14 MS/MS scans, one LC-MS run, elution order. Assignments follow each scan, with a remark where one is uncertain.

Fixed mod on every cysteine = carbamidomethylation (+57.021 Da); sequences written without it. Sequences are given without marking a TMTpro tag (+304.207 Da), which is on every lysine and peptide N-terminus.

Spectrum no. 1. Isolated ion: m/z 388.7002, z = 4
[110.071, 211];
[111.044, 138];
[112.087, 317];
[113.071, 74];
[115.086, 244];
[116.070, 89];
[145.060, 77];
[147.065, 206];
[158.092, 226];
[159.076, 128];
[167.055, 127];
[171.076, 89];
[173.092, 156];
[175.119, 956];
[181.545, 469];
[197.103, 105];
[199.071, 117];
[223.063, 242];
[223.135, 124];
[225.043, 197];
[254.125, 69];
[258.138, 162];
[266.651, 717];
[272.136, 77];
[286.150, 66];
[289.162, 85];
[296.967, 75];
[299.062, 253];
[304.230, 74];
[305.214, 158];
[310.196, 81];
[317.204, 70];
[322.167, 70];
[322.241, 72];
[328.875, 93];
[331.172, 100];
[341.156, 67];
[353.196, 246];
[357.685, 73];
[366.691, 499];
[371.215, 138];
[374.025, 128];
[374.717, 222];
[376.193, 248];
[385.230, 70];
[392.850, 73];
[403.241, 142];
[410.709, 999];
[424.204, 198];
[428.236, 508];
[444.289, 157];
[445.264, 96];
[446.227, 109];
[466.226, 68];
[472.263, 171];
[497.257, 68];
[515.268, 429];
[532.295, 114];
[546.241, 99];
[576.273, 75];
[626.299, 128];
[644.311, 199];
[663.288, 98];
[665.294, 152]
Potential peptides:
1) REDDAESGGRR, 0.99
Annotation:
- y1, 175.119
- y4, 445.264
- y4^2, 223.135
- y5, 532.295
- y5^2, 266.651
- y6^2, 331.172
- y7^2, 366.691
- y8^2, 424.204
- y10^2, 546.241
- b3^2, 353.196
- b4^2, 410.709
- b5^2, 446.227
- y1-NH3, 158.092
- y3-NH3, 371.215
- y4-NH3, 428.236
- y5-NH3, 515.268
- y5-NH3^2, 258.138
- y6-NH3, 644.311
- y6-H2O^2, 322.167
- y7-H2O^2, 357.685
- internal SG, 145.060
- immonium R-NH3, 112.087
- tag ion, 305.214

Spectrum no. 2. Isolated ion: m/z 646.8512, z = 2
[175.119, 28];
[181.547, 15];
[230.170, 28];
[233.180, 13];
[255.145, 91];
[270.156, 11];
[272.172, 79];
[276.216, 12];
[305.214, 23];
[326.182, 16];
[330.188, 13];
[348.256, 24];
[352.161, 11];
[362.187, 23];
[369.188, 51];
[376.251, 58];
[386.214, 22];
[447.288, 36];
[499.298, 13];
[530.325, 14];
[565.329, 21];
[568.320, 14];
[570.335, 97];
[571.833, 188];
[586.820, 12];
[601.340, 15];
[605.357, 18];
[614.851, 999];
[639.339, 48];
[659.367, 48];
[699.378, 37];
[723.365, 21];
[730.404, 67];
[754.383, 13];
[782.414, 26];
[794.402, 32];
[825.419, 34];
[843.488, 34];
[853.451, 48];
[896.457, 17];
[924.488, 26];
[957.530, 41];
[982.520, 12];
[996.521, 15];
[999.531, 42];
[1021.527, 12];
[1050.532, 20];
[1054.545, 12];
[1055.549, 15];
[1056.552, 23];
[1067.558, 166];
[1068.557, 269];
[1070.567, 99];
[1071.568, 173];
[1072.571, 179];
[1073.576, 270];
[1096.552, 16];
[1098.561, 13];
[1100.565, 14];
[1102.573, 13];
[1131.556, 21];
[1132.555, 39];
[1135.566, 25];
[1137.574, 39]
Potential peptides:
1) AAM[+15.9949]EAINPR, 0.99
Annotation:
- y1, 175.119
- y2, 272.172
- y3, 386.214
- y4, 499.298
- y5, 570.335
- y6, 699.378
- b1, 376.251
- b2, 447.288
- b4, 723.365
- b5, 794.402
- b7, 1021.527
- y2-NH3, 255.145
- y3-NH3, 369.188
- y7-CH4SO, 782.414
- y8-CH4SO, 853.451
- b3-CH4SO, 530.325
- b4-CH4SO, 659.367
- b5-CH4SO, 730.404
- b6-CH4SO, 843.488
- b7-CH4SO, 957.530
- b8-H2O, 1100.565
- a1, 348.256
- precursor-CH4SO^2, 614.851
- tag ion, 305.214

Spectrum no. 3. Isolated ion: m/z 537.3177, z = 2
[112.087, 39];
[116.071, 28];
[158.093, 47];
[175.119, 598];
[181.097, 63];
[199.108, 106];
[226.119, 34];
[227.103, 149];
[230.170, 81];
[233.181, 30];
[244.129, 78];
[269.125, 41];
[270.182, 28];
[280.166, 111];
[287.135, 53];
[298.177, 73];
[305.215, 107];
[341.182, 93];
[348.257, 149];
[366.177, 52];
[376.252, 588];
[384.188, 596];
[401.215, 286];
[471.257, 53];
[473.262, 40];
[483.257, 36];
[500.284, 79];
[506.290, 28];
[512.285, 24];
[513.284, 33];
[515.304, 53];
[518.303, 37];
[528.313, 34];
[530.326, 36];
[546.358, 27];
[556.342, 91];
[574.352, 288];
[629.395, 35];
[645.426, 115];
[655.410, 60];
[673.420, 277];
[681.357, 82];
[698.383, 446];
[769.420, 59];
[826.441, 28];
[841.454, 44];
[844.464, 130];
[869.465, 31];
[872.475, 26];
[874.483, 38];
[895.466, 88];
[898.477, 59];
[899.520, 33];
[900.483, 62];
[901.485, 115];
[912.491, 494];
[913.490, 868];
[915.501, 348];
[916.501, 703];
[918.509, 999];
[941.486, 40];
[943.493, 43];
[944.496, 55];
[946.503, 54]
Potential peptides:
1) APTVPER, 0.95
Annotation:
- y1, 175.119
- y3, 401.215
- y4, 500.284
- y6, 698.383
- b1, 376.252
- b3, 574.352
- b4, 673.420
- b6, 899.520
- y1-NH3, 158.093
- y2-NH3, 287.135
- y3-NH3, 384.188
- y4-NH3, 483.257
- y6-NH3, 681.357
- y6-NH3^2, 341.182
- b3-H2O, 556.342
- b4-H2O, 655.410
- a1, 348.257
- a3, 546.358
- a4, 645.426
- precursor-H2O^2, 528.313
- internal PT-H2O, 181.097
- internal PT, 199.108
- internal PE, 227.103
- internal PTV-H2O, 280.166
- internal PTV, 298.177
- immonium R-NH3, 112.087
- tag ion, 305.215

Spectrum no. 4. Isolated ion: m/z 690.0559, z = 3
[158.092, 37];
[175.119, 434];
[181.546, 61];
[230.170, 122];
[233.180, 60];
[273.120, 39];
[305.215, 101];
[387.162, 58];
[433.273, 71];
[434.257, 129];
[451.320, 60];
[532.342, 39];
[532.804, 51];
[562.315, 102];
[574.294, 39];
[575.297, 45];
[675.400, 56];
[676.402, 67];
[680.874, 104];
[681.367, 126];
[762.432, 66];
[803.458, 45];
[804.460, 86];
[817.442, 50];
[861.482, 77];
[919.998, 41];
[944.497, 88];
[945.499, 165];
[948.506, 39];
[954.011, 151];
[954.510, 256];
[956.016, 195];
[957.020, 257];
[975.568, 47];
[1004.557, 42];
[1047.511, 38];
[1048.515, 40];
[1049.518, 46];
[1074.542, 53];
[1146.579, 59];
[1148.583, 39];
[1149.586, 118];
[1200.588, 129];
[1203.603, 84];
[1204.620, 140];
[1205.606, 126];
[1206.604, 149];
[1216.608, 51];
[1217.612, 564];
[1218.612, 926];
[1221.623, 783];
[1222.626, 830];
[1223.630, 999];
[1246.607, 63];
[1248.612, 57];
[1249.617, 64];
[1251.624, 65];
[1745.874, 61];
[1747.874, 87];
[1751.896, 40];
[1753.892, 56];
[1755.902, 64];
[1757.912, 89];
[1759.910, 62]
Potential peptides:
1) QVTELEAEREQK, 0.90
Annotation:
- y1, 451.320
- y6^2, 532.804
- b1, 433.273
- b2, 532.342
- b4, 762.432
- b6, 1004.557
- b9^2, 680.874
- tag ion, 305.215

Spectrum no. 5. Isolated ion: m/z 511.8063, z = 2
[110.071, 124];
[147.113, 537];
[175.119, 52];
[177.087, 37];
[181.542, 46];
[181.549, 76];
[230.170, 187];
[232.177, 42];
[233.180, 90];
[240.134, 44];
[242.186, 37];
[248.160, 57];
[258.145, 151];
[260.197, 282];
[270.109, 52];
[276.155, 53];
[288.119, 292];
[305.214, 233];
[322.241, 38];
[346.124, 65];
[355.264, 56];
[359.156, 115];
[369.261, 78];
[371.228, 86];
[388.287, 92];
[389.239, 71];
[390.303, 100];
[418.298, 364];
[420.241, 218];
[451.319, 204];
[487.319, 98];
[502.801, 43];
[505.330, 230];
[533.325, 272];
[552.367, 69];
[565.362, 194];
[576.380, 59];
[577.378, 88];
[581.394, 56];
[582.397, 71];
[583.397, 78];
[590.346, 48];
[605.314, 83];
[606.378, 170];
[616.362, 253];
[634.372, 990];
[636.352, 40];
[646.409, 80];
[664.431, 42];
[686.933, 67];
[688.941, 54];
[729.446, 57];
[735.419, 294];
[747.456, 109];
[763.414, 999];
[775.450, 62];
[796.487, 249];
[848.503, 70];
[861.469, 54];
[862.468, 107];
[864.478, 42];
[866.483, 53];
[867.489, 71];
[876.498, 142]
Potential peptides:
1) LSELGLS, 0.65
2) other, 0.35
Annotation:
- y3, 276.155
- y4, 389.239
- y6, 605.314
- b1, 418.298
- b2, 505.330
- b3, 634.372
- b4, 747.456
- y3-H2O, 258.145
- y4-H2O, 371.228
- b2-H2O, 487.319
- b3-H2O, 616.362
- b4-H2O, 729.446
- a1, 390.303
- a3, 606.378
- precursor-H2O^2, 502.801
- tag ion, 305.214

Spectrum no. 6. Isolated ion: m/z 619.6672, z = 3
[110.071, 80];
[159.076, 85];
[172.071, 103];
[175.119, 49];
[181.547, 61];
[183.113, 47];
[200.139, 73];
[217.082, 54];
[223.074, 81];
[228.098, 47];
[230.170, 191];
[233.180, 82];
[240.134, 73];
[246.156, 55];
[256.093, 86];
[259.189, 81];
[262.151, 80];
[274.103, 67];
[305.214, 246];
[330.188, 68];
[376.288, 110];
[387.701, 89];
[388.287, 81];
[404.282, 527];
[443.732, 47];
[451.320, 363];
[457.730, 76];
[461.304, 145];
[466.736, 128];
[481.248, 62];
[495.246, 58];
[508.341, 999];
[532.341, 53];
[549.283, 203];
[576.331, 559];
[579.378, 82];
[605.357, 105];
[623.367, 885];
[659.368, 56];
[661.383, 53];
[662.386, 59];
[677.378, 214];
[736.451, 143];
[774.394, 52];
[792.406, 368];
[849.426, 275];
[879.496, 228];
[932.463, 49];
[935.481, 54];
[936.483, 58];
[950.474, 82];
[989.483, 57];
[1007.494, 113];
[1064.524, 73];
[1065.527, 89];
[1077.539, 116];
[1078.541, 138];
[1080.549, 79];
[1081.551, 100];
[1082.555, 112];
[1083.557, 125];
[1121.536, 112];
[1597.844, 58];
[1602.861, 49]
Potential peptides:
1) VGDTDGTGNLDGK, 0.99
Annotation:
- y1, 451.320
- y2, 508.341
- y3, 623.367
- y4, 736.451
- b1, 404.282
- b2, 461.304
- b3, 576.331
- b4, 677.378
- b5, 792.406
- b6, 849.426
- b7, 950.474
- b8, 1007.494
- b9, 1121.536
- y3-H2O, 605.357
- b4-H2O, 659.368
- b5-H2O, 774.394
- b7-H2O, 932.463
- b8-H2O, 989.483
- a1, 376.288
- internal GT, 159.076
- internal GN, 172.071
- internal DT, 217.082
- internal GDT-H2O, 256.093
- internal GDT, 274.103
- tag ion, 305.214

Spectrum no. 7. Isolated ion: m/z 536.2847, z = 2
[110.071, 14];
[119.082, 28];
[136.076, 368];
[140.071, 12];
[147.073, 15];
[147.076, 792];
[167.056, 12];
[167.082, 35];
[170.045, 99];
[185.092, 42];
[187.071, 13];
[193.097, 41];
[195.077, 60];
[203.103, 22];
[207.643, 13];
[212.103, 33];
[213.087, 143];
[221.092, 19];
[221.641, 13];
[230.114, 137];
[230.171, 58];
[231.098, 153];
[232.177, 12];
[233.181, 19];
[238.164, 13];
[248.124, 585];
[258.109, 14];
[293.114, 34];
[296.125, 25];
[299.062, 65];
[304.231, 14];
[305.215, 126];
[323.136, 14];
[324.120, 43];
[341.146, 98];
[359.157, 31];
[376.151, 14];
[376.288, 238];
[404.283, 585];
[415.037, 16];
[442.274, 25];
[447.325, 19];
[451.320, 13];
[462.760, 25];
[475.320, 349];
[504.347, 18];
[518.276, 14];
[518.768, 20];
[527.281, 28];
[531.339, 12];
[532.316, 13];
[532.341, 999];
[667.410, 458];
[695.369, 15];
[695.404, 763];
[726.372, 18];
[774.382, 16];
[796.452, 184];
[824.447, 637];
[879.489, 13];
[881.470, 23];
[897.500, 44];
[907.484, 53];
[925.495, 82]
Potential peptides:
1) VAGYETQ, 0.98
Annotation:
- y1, 147.076
- y2, 248.124
- b1, 404.283
- b2, 475.320
- b3, 532.341
- b4, 695.404
- b5, 824.447
- b6, 925.495
- y2-H2O, 230.114
- y2-NH3, 231.098
- y3-H2O, 359.157
- b6-H2O, 907.484
- a1, 376.288
- a2, 447.325
- a3, 504.347
- a4, 667.410
- a5, 796.452
- a6, 897.500
- precursor-H2O^2, 527.281
- internal GY-CO, 193.097
- internal GY, 221.092
- internal YE, 293.114
- immonium Y, 136.076
- tag ion, 305.215

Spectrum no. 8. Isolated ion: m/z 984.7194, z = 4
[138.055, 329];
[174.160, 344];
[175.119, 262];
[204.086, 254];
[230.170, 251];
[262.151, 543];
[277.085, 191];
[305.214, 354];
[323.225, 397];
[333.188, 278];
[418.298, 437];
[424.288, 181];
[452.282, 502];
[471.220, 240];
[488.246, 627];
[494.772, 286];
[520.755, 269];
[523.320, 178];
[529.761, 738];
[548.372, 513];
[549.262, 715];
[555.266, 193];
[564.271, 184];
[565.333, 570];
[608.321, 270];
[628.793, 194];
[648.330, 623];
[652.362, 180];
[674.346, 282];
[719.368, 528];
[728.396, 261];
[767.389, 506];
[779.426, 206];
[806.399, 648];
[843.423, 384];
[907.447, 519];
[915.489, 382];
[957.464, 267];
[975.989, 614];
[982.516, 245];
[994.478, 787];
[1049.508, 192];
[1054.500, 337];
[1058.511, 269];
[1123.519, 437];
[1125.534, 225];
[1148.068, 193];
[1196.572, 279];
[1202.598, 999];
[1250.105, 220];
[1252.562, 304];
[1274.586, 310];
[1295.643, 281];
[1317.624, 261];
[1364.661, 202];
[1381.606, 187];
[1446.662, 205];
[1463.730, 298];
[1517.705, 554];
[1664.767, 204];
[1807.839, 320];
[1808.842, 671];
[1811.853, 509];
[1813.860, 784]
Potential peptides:
1) LM[+15.9949]YDNTSEVTGKEDSIM[+15.9949]EEESTSAVSEASR, 0.99
Annotation:
- y1, 175.119
- y2, 262.151
- y3, 333.188
- y5, 549.262
- y6, 648.330
- y7, 719.368
- y8, 806.399
- y9, 907.447
- y10, 994.478
- y11, 1123.519
- y12, 1252.562
- y13, 1381.606
- b1, 418.298
- b2, 565.333
- b3, 728.396
- b4, 843.423
- b5, 957.464
- b6, 1058.511
- b8, 1274.586
- b12^2, 982.516
- b15^2, 1148.068
- y16-CH4SO, 1664.767
- b4-CH4SO, 779.426
- tag ion, 305.214

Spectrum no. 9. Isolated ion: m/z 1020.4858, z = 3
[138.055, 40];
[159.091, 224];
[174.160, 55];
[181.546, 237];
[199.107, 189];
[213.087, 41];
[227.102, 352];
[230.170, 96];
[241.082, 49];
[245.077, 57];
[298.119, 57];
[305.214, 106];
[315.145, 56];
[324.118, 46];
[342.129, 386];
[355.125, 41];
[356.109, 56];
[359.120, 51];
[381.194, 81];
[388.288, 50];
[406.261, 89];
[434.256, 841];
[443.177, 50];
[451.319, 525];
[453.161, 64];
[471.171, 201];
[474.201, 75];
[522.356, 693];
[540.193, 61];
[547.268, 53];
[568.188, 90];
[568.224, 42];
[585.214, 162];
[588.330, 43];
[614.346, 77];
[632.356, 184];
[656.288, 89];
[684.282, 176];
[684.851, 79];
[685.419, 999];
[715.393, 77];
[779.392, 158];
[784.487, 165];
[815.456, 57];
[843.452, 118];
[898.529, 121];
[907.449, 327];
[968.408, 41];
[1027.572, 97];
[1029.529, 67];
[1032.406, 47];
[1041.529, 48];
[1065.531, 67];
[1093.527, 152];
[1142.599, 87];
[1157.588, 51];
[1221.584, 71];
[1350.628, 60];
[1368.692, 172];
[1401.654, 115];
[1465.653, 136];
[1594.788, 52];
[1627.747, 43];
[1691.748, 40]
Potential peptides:
1) EPTM[+15.9949]QWQEDPEPEDENVYAK, 0.99
Annotation:
- y1, 451.319
- y2, 522.356
- y3, 685.419
- y4, 784.487
- y5, 898.529
- y6, 1027.572
- y7, 1142.599
- y9, 1368.692
- y9^2, 684.851
- y11, 1594.788
- b1, 434.256
- b3, 632.356
- b4, 779.392
- b5, 907.449
- b6, 1093.527
- b7, 1221.584
- b8, 1350.628
- b9, 1465.653
- b11, 1691.748
- b3-H2O, 614.346
- b4-CH4SO, 715.393
- b5-CH4SO, 843.452
- b6-CH4SO, 1029.529
- b7-CH4SO, 1157.588
- b9-CH4SO, 1401.654
- b11-CH4SO, 1627.747
- a1, 406.261
- a6, 1065.531
- internal PT, 199.107
- internal DP, 213.087
- internal PE, 227.102
- internal ED, 245.077
- internal QW, 315.145
- internal EDP-H2O, 324.118
- internal EDP, 342.129
- internal DEN, 359.120
- internal EDPE, 471.171
- internal PTM[+15.9949]Q, 474.201
- internal PEPED, 568.224
- internal PEDEN, 585.214
- internal PEDENV, 684.282
- immonium W, 159.091
- tag ion, 305.214

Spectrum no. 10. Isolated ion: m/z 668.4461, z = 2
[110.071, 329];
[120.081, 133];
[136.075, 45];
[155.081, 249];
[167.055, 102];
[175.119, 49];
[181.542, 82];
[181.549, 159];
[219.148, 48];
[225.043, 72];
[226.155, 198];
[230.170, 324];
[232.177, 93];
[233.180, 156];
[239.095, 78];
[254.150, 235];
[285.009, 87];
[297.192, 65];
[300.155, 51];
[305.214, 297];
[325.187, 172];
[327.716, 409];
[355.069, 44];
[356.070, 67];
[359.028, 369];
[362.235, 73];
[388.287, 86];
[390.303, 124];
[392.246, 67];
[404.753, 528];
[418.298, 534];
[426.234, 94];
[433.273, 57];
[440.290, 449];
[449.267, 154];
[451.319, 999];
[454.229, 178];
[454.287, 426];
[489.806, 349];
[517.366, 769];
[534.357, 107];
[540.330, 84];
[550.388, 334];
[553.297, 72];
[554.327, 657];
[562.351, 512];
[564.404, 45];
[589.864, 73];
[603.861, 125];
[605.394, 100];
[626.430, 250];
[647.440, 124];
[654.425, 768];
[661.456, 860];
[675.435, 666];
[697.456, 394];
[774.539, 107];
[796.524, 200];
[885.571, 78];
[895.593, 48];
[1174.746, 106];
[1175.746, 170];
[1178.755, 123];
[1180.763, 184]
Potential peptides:
1) GSLLPLK, 0.95
Annotation:
- y1, 451.319
- y2, 564.404
- y3, 661.456
- y4, 774.539
- b1, 362.235
- b2, 449.267
- b3, 562.351
- b4, 675.435
- b6, 885.571
- a3, 534.357
- a4, 647.440
- tag ion, 305.214
Further peaks fit a co-eluting peptide: LVHPGVAEVVFVK, 3+, precursor 668.08. Ions: b2 517.366, y2 550.388, b3 654.425, y3 697.456, y4 796.524, y5 895.593

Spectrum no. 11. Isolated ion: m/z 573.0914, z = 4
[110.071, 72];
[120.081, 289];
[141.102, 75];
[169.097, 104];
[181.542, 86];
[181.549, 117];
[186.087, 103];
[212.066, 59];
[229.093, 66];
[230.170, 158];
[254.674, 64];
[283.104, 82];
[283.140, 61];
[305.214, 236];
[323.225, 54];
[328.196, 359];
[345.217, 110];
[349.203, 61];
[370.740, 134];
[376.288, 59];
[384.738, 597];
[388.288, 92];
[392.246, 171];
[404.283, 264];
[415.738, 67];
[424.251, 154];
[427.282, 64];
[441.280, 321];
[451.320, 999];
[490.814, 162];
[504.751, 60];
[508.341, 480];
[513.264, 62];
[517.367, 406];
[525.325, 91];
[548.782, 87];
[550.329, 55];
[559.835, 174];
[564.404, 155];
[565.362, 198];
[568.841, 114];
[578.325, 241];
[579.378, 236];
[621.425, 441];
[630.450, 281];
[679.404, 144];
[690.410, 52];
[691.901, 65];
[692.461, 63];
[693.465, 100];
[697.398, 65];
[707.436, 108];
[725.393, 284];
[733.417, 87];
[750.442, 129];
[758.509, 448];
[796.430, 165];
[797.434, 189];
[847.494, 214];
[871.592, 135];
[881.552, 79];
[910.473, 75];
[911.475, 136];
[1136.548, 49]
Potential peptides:
1) VHNLLVSSLDTVQAGK, 0.99
Annotation:
- y1, 451.320
- y2, 508.341
- y2^2, 254.674
- y3, 579.378
- y4, 707.436
- b1, 404.283
- b3^2, 328.196
- b4^2, 384.738
- b5, 881.552
- b5^2, 441.280
- b6^2, 490.814
- b10^2, 691.901
- y4-NH3, 690.410
- b7-H2O^2, 525.325
- b11-H2O^2, 733.417
- a1, 376.288
- immonium H, 110.071
- tag ion, 305.214
Further peaks fit a co-eluting peptide: SWFANNAGLK, 3+, precursor 572.66. Ions: y2 564.404, b2 578.325, y3 621.425, y4 692.461, b3 725.393, b4 796.430, b5 910.473

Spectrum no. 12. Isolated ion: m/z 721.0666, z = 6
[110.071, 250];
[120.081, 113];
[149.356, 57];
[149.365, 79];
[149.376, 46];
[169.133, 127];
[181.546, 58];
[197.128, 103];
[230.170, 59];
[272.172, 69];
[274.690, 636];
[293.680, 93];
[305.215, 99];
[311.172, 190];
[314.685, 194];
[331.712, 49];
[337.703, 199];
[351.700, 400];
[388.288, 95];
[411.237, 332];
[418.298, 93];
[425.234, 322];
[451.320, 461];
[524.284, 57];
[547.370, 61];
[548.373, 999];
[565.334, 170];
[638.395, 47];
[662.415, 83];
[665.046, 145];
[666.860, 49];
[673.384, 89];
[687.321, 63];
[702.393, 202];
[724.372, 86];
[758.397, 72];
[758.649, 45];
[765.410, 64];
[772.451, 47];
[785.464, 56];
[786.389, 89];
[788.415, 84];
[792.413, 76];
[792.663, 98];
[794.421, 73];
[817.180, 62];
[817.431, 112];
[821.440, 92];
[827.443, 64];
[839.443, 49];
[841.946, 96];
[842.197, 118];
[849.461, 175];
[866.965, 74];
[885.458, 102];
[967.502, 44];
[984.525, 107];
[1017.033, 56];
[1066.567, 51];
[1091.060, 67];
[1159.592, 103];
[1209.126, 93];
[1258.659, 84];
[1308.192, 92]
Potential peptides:
1) IM[+15.9949]HFPTWVDLKGEDSVPDTVHHVVVPVNPK, 0.90
Annotation:
- y1, 451.320
- y2, 548.373
- y2^2, 274.690
- y3, 662.415
- y3^2, 331.712
- b1, 418.298
- b2, 565.334
- b3, 702.393
- b3^2, 351.700
- b4, 849.461
- b4^2, 425.234
- b6^2, 524.284
- b8^2, 666.860
- b9^2, 724.372
- b11^3, 665.046
- b14^3, 765.410
- b15^3, 794.421
- b16^3, 827.443
- y9-NH3^2, 638.395
- b4-CH4SO, 785.464
- internal VP-CO, 169.133
- internal VP, 197.128
- internal PVN, 311.172
- internal PDTVHH, 687.321
- immonium H, 110.071
- immonium F, 120.081
- tag ion, 305.215

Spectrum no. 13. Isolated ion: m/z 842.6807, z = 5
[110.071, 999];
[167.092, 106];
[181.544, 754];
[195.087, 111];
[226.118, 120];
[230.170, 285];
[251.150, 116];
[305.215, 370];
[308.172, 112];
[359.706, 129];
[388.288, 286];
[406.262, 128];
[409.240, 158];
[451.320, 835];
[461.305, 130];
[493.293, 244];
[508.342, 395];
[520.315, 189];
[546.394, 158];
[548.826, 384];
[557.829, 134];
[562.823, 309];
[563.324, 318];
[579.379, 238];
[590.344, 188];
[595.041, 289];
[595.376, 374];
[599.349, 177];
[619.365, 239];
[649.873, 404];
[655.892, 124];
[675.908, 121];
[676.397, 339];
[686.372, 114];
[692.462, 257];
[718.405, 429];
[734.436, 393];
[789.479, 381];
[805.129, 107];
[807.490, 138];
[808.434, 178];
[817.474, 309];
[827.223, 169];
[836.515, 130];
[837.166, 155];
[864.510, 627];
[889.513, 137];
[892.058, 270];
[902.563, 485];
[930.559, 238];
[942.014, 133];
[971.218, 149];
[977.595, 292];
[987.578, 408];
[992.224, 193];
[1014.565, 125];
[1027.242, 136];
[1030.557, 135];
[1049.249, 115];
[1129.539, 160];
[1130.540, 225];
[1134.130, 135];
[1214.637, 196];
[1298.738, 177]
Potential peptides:
1) TSPQVLGHILKPGTTESGALSLDPSHIGDLQK, 0.99
Annotation:
- y1, 451.320
- y2, 579.379
- y3, 692.462
- y4, 807.490
- y5, 864.510
- y6, 977.595
- y7^2, 557.829
- y9, 1298.738
- y9^2, 649.873
- b1, 406.262
- b2, 493.293
- b3, 590.344
- b4, 718.405
- b5, 817.474
- b6, 930.559
- b7, 987.578
- b8^2, 562.823
- b9^2, 619.365
- b10^2, 675.908
- b11^2, 892.058
- b11^3, 595.041
- b23^3, 971.218
- y4-H2O, 789.479
- y7-H2O^2, 548.826
- a6, 902.563
- internal GH-CO, 167.092
- internal GH, 195.087
- internal PQ, 226.118
- internal HI, 251.150
- internal LGH, 308.172
- internal LK, 546.394
- immonium H, 110.071
- tag ion, 305.215
- b8^2 iso1, 563.324
- b11^3 iso1, 595.376

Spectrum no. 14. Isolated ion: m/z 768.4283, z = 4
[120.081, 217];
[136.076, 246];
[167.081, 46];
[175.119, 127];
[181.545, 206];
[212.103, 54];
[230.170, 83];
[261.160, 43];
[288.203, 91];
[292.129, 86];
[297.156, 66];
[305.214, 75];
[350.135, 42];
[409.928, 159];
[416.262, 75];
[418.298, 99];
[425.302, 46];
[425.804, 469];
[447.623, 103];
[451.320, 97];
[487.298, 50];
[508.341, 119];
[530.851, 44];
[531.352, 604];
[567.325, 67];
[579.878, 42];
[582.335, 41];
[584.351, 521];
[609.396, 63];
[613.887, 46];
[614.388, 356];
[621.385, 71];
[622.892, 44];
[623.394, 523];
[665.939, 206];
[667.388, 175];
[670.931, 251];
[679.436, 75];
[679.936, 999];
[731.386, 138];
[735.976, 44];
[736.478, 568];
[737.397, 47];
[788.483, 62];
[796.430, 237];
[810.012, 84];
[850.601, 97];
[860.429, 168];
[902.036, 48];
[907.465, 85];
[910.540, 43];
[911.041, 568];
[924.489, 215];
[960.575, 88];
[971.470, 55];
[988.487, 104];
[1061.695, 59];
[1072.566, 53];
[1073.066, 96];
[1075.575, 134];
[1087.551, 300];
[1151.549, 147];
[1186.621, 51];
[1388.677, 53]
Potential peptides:
1) LKPNPSLLFSDVYQEM[+15.9949]PAQLR, 0.99
Annotation:
- y1, 175.119
- y2, 288.203
- y3, 416.262
- y4, 487.298
- y5, 584.351
- y6, 731.386
- y7, 860.429
- y8, 988.487
- y9, 1151.549
- b1, 418.298
- b2, 850.601
- b2^2, 425.804
- b4, 1061.695
- b4^2, 531.352
- b5^2, 579.878
- b6^2, 623.394
- b7^2, 679.936
- b8^2, 736.478
- b9^2, 810.012
- b11^2, 911.041
- b12^2, 960.575
- y5-NH3, 567.325
- y6-CH4SO, 667.388
- y7-CH4SO, 796.430
- y8-CH4SO, 924.489
- y9-CH4SO, 1087.551
- y10-CH4SO, 1186.621
- y12-CH4SO, 1388.677
- b6-H2O^2, 614.388
- b7-H2O^2, 670.931
- b11-H2O^2, 902.036
- internal PN, 212.103
- internal LF, 261.160
- internal YQ, 292.129
- internal PAQ, 297.156
- internal FSD, 350.135
- immonium F, 120.081
- immonium Y, 136.076
- tag ion, 305.214

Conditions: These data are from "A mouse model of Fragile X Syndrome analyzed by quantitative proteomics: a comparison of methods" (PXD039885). The sample comes from Mus musculus. The sample: material: cerebellum; tmt mix: wild type and Fmr1 knockout. Proteins were proteolysed with trypsin. Which instrument and fragmentation? Orbitrap Eclipse and HCD.